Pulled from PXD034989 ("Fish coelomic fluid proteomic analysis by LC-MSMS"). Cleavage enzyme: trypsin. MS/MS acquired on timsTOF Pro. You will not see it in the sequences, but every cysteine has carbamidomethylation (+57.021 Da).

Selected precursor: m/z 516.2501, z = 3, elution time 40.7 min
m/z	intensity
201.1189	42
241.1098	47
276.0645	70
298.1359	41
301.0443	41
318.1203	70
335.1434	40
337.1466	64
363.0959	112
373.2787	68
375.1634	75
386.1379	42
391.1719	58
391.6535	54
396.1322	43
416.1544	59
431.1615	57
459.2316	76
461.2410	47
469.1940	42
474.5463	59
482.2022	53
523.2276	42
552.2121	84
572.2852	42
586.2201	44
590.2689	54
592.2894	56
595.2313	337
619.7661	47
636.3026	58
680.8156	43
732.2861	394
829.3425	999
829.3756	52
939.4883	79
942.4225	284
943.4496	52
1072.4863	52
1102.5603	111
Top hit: SVEEYKDCYLLK - very likely
Monoisotopic mass: 1545.7385 Da
Bond coverage: 4 of 11
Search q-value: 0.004
Precursor neutral mass: 1545.728 Da
Order not shown by the fragments: S1-V2, K6-Y9, L10-K12
Fragment ions:
201.1189	42	unassigned
241.1098	47	unassigned
276.0645	70	unassigned
298.1359	41	b3-H2O
301.0443	41	unassigned
318.1203	70	unassigned
335.1434	40	unassigned
337.1466	64	unassigned
363.0959	112	unassigned
373.2787	68	y3
375.1634	75	unassigned
386.1379	42	unassigned
391.1719	58	unassigned
391.6535	54	unassigned
396.1322	43	unassigned
416.1544	59	unassigned
431.1615	57	unassigned
459.2316	76	unassigned
461.2410	47	y7-H2O^2
469.1940	42	unassigned
474.5463	59	unassigned
482.2022	53	unassigned
523.2276	42	unassigned
552.2121	84	unassigned
572.2852	42	unassigned
586.2201	44	unassigned
590.2689	54	unassigned
592.2894	56	unassigned
595.2313	337	unassigned
619.7661	47	unassigned
636.3026	58	unassigned
680.8156	43	y10^2
732.2861	394	unassigned
829.3425	999	unassigned
829.3756	52	unassigned
939.4883	79	y7
942.4225	284	unassigned
943.4496	52	unassigned
1072.4863	52	unassigned
1102.5603	111	y8
Likely also present: CDSLQIPHMECR [z=3] - b2 276.06, b3 363.10, y4 595.23, y6 829.34, y7 942.42